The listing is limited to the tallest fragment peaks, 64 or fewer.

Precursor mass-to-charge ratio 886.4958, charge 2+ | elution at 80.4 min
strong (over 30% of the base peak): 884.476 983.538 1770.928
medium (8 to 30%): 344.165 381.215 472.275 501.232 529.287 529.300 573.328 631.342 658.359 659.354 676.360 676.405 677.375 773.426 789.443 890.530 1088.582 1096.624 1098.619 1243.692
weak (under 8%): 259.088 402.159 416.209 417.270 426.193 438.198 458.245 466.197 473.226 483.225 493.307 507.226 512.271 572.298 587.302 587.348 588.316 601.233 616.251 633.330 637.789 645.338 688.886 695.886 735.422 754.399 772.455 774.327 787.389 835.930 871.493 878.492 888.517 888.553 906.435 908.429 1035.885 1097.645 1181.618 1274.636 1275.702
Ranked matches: {"NSTLLFLVPVDTPDIK": "99%"}
Calculated monoisotopic mass: 1770.9768 Da | Error: +0.2 ppm | Matched intensity: 43% | Taxon: Flavobacterium johnsoniae | Order not fixed by the main ion series: N1-T3, P9-D11, P13-K16
Explained peaks: 884.48 y8; 983.54 y9; 1096.62 y10; 1243.69 y11; 472.28 y4; 529.30 b5; 573.33 y5; 658.36 b6-18; 789.44 b7; 676.36 b6; 735.42 y13^2+; 512.27 b5-17; 416.21 b4; 888.52 b8; 871.49 b8-17

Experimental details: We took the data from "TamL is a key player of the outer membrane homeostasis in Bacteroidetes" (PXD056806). Source species: Flavobacterium johnsoniae. The sample: medium: CYE medium. Proteolytic enzyme: trypsin. Instrument | timsTOF Pro.